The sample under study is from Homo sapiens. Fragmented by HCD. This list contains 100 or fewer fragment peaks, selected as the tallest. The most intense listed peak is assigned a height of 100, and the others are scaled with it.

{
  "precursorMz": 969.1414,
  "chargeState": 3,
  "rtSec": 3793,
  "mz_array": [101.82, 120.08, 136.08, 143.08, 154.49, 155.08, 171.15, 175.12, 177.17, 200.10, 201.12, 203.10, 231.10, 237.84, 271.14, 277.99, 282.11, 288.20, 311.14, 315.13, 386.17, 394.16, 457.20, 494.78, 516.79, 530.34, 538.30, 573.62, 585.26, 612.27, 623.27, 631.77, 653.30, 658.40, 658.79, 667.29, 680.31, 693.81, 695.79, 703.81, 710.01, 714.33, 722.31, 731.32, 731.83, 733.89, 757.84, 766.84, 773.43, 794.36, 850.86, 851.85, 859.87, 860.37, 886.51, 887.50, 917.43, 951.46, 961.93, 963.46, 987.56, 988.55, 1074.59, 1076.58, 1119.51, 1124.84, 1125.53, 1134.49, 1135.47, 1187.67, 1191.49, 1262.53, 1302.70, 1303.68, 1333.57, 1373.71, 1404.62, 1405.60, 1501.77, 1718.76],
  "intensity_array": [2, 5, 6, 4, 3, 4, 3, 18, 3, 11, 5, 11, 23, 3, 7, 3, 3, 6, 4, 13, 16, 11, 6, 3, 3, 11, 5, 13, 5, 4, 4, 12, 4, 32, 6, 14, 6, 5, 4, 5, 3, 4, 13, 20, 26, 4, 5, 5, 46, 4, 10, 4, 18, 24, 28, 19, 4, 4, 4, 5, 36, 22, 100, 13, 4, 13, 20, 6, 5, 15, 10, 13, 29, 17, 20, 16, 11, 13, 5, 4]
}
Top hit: TEYFAQHEQGAAAGAADISTLDQ[+0.9840]KLRL (prob. 0.75); TEYFAQHEQGAAAGAADISTLDQKLRL as its M+1 isotope (prob. 0.10)
Either deamidation, or the instrument picked a heavier isotope.
Protein's organism: Homo sapiens
Fragment matches (best match): 288.20 y_2; 987.56 y_8; 1074.59 y_9; 1302.70 y_11; 231.10 b_2; 394.16 b_3; 612.27 b_5; 1134.49 b_9; 1191.49 b_10; 1262.53 b_11; 631.77 b_11^2+; 1333.57 b_12; 667.29 b_12^2+; 1404.62 b_13; 731.32 b_14^2+; 766.84 b_15^2+; 1718.76 b_17; 859.87 b_17^2+; 722.31 b_6-H2O; 860.37 b_7-NH3; 623.27 b_11-NH3^2+; 658.79 b_12-NH3^2+; 693.81 b_13-H2O^2+; 757.84 b_15-H2O^2+; 850.86 b_17-H2O^2+; 203.10 a_2; 963.46 precursor-NH3^3+; 200.10 internal GAA; 271.14 internal GAAA; 315.13 internal EQG; 386.17 internal EQGA; 120.08 immonium F; 136.08 immonium Y